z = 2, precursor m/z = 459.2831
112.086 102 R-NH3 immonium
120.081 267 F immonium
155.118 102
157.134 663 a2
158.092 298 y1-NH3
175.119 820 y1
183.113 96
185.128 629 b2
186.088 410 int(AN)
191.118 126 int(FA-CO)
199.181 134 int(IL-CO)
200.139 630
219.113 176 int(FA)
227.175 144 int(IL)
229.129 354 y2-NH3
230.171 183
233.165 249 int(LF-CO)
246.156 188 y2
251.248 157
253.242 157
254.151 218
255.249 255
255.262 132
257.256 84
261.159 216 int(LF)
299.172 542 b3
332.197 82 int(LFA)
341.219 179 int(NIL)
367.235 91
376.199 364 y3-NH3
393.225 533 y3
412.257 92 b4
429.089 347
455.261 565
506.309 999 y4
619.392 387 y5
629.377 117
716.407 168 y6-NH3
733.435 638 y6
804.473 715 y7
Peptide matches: {"LANILFAR": "99%"}
PTMs: none
Chemical formula: C43H72N12O10
Calculated monoisotopic mass: 916.5494 Da
Backbone bonds with an ion: 7 of 7
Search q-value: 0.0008
Precursor neutral mass: 916.552 Da

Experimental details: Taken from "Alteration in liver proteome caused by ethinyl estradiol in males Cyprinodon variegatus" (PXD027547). The sample material stems from Cyprinodon variegatus. Recorded for this sample: run type: fraction series; material: liver; sex: male; TMT mix: 5 ethinyl estradiol 100 ng/L pools and 5 solvent control (DMSO) pools; time: 7 days exposure. Peptides were produced with trypsin as the protease. Spectra from LTQ Orbitrap Elite.